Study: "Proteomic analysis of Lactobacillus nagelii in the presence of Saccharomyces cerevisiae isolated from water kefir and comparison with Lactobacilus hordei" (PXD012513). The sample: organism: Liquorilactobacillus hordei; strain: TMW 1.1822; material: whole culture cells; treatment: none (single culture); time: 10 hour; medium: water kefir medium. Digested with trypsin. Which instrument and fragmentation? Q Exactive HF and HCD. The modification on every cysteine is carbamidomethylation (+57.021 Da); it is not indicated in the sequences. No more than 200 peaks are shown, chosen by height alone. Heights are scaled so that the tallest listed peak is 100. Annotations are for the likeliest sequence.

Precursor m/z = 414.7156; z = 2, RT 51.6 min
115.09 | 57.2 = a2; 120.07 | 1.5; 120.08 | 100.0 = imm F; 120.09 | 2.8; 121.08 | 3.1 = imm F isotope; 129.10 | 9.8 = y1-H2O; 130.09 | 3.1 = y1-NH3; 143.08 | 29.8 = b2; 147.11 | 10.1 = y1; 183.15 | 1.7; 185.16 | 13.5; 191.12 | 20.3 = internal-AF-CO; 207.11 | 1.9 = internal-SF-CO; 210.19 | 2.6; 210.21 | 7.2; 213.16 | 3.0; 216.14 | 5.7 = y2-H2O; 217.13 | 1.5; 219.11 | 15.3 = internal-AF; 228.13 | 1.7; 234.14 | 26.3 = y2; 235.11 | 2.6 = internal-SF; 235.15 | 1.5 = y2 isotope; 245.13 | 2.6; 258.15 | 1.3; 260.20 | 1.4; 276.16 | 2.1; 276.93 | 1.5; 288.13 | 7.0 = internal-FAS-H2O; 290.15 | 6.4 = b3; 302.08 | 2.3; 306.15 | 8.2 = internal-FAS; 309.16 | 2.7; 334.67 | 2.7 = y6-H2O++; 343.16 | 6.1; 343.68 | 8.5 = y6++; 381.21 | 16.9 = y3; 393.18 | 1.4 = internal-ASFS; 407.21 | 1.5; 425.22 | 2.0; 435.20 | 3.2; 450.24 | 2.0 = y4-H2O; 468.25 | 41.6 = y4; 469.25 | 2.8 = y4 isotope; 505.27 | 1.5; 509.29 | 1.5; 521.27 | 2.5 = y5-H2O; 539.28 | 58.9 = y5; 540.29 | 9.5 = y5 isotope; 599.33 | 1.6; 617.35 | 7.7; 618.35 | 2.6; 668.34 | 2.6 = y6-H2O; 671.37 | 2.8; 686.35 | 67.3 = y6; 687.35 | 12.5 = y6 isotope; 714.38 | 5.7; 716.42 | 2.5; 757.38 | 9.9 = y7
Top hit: AAFASFSK (99%)
Modified residues: none
Calculated mass: 827.4178 Da
Bond coverage: 7 of 7
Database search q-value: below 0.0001
Protein: Oligopeptidase F (BSQ49_00910, A0A3S6QM91)
Protein's organism: Liquorilactobacillus hordei
Residues the ladder does not order: none